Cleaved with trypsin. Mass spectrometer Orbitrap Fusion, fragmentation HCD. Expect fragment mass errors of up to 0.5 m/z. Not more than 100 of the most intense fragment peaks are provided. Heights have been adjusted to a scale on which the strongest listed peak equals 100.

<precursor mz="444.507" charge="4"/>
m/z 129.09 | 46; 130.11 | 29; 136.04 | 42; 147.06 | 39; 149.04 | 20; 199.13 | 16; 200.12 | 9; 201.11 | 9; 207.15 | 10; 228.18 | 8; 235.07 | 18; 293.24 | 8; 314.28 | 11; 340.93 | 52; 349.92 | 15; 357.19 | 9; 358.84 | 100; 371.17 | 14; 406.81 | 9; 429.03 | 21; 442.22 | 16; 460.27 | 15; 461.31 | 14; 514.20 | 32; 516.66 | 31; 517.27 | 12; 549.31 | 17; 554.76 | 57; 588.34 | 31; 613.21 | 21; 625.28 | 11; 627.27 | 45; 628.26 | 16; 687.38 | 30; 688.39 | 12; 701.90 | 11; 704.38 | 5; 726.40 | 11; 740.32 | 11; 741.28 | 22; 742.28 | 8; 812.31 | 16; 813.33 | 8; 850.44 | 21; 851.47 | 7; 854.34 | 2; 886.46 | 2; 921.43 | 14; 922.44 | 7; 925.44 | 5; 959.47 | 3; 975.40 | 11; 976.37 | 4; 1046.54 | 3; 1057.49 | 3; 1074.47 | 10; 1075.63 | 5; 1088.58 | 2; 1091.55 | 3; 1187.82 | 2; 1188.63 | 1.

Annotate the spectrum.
[(147.06, "y1 +K"), (460.27, "y4 +EAI"), (588.34, "y5 +K"), (687.38, "y6 +V"), (850.44, "y7 +Y"), (921.43, "y8 +A"), (554.76, "y14+++"), (627.27, "b5"), (314.28, "b5++"), (726.40, "b6 +V"), (854.34, "b7 +Q"), (925.44, "b8 +A"), (1088.58, "b9 +Y"), (129.09, "y1-H2O"), (442.22, "y4-H2O"), (199.13, "a2"), (517.27, "y13+++ or y9-NH3++"), (136.04, "imm. Y"), (628.26, "b5 isotope"), (688.39, "y6 isotope"), (851.47, "y7 isotope"), (922.44, "y8 isotope")]

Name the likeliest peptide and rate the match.
- ILREDVQAYVKEAIK (confidence 0.99)

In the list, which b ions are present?
b5, b6, b7, b8 and b9.

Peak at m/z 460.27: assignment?
Ion y4 is the peak at m/z 460.27: the last 4 residues (EAIK), charge 1+.

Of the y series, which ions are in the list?
y1, y4, y5, y6, y7, y8 and y14.

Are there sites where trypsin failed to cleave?
Yes: after R3 and K11 (2 in all).